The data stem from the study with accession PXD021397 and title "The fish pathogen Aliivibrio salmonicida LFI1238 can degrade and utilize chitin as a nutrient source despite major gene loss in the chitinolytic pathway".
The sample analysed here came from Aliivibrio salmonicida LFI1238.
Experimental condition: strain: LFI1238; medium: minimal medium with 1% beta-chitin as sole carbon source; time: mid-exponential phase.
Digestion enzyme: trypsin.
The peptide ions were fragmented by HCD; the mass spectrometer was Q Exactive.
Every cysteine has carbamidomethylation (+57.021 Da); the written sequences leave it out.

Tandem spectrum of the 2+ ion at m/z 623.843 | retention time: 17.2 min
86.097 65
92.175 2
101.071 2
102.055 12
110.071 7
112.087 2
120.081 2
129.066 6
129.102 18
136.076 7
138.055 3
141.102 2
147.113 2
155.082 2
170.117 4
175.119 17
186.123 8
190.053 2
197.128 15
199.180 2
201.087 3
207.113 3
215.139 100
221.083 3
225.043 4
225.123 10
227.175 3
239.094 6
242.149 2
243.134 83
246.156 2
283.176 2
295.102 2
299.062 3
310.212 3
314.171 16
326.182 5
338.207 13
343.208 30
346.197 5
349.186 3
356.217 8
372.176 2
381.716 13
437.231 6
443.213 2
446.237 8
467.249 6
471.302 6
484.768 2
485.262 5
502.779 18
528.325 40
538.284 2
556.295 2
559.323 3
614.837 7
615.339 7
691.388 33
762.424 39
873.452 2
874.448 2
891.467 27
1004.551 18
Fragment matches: y1+ +R (175.119); y2+ +A (246.156); y3+ +P (343.208); y4+ +K (471.302); y5+ +G (528.325); y6+ +Y (691.388); y6++ (346.197); y7+ +A (762.424); y7++ (381.716); y8+ +E (891.467); y8++ (446.237); y9+ +L (1004.551); y9++ (502.779); y10++ +I (559.323); b2+ +EI (243.134); b3+ +L (356.217); b4+ +E (485.262); b5+ +A (556.295); y3-NH3+ (326.182); y8-H2O+ (873.452); y8-NH3+ (874.448); y8-H2O++ (437.231); b2-H2O+ (225.123); b3-H2O+ (338.207); b4-H2O+ (467.249); b5-H2O+ (538.284); a1+ (102.055); a2+ (215.139); p-H2O++ (614.837); GK internal (186.123); IL-CO internal (199.180); EA internal (201.087); IL internal (227.175); GKP internal (283.176); LEA internal (314.171); YGK internal (349.186); Imm-L/I (86.097); Imm-R-NH3 (112.087); Imm-Y (136.076); p-H2O++ M+1 (615.339)
Best match: EILEAYGKPAR
Probability correct: 99%
Runners-up: none close
Calculated monoisotopic mass: 1245.6717 Da; Protein match: Lipopolysaccharide export system protein LptA (lptA, B6EMA4); Position in protein: 77-87; Measured neutral mass: 1245.671 Da